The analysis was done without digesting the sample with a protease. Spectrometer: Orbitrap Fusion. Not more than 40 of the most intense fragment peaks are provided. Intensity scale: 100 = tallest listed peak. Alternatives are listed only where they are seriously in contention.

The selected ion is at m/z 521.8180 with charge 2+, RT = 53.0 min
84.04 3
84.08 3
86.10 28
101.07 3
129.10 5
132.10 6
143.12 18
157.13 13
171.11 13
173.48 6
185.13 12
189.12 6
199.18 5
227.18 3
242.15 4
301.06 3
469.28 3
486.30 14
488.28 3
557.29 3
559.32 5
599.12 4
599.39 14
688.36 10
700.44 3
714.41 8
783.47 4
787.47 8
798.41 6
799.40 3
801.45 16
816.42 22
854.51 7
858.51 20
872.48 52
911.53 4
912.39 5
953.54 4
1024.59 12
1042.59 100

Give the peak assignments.
Imm-L/I = 86.10, y10 = 858.51, y11^2 = 486.30, a2 = 157.13, y2-18 = 171.11, b2 = 185.13, y9 = 787.47, b10 = 854.51, y1 = 132.10, y2 = 189.12, y3-18 = 242.15, b9 = 783.47, b11 = 911.53, Imm-K-17 = 84.08, y8 = 700.44

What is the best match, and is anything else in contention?
ALASGKIAAAGL
Estimated probability: 99%